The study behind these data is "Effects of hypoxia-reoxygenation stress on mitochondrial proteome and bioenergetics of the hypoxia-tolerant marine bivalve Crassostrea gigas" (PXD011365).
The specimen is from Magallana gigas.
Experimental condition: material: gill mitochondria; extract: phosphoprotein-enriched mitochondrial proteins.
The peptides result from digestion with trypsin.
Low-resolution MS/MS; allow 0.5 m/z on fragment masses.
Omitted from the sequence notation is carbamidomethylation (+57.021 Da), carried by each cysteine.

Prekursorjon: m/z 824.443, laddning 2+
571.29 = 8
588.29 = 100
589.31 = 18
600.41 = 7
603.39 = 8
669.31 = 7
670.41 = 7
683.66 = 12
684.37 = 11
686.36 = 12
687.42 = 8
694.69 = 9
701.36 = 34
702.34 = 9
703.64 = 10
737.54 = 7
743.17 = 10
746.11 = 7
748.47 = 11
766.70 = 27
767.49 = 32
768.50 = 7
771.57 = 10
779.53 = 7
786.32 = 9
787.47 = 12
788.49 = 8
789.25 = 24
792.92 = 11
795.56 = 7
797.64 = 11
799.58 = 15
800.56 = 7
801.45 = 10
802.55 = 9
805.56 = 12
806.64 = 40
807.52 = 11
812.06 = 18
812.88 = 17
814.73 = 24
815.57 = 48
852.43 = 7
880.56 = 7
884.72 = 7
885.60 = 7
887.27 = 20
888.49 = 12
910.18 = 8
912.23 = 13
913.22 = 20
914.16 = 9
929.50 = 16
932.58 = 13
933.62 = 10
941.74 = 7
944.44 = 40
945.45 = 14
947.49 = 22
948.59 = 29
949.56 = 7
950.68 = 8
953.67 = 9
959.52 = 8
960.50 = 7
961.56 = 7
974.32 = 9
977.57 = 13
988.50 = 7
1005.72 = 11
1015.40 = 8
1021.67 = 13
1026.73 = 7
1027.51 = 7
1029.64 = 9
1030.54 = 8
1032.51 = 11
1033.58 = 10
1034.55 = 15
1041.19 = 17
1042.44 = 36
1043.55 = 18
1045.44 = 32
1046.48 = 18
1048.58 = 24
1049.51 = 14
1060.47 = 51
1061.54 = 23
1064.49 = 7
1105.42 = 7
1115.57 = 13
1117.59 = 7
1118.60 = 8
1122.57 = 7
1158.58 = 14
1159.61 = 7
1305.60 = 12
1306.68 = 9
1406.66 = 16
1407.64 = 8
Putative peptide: LQTFLTGWLPETNK, probability 99%
PTMs: none; Monoisotopic mass: 1646.8668 Da; Share of listed intensity explained: 38%; Backbone bonds with an ion: 7 of 13; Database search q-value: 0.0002; Observed mass: 1646.871 Da; Order not fixed by the main ion series: L1-Q2, G7-W8, P10-K14
Marked peaks: 588.29 y5 | 701.36 y6 | 944.44 y8 | 1045.44 y9 | 1158.58 y10 | 1305.60 y11 | 1406.66 y12 | 603.39 b5 | 947.49 b8 | 1060.47 b9 | 686.36 b6-18 | 929.50 b8-18 | 1042.44 b9-18 | 815.57 prec-18^2 | 589.31 y5 iso1 | 702.34 y6 iso1 | 945.45 y8 iso1 | 1046.48 y9 iso1 | 1061.54 b9 iso1 | 1159.61 y10 iso1 | 1306.68 y11 iso1 | 1407.64 y12 iso1